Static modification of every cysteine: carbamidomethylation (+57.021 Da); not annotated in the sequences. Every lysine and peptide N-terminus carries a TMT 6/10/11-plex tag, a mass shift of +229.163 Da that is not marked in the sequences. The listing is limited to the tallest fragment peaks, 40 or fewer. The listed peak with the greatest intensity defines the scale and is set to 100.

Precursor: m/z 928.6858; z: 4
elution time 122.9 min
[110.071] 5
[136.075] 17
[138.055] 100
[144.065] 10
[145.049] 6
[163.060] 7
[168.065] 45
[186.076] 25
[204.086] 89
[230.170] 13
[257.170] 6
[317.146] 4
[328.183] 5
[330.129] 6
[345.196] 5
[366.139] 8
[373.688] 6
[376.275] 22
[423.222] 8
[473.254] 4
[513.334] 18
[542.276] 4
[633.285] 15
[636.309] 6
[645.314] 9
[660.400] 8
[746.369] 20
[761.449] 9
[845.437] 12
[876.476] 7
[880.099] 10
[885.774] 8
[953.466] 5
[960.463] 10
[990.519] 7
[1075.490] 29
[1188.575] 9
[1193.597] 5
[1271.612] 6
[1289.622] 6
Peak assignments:
y1 +K	376.275
y2 +H	513.334
y2++	257.170
y3 +F	660.400
y4 +T	761.449
y5 +D	876.476
y6 +N	990.519
b1 +D	345.196
b2 +Q	473.254
b3 +C	633.285
b4 +I	746.369
b5 +V	845.437
b6 +D	960.463
b7 +D	1075.490
b8 +I	1188.575
b9 +T	1289.622
b9-H2O	1271.612
HexNAc fragment	138.055
HexNAc fragment	144.065
HexNAc-2H2O	168.065
HexNAc-H2O	186.076
HexNAc	204.086
HexHexNAc	366.139
Y0+++	885.774
Y1+++	953.466
int IVD	328.183
int VDD	330.129
imm(H)	110.071
imm(Y)	136.075
whole tag	230.170
Proposed peptides:
1. DQCIVDDITYNVNDTFHK carrying about 1054 Da of N-glycan of unsettled composition, taking the precursor as the M+2 isotope peak | 0.90
Observed mass: 3710.714 Da

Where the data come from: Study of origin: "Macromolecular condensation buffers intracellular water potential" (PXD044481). The biological material was derived from Mus musculus. The peptides result from digestion with trypsin. Note that the data were acquired on Q Exactive with HCD fragmentation.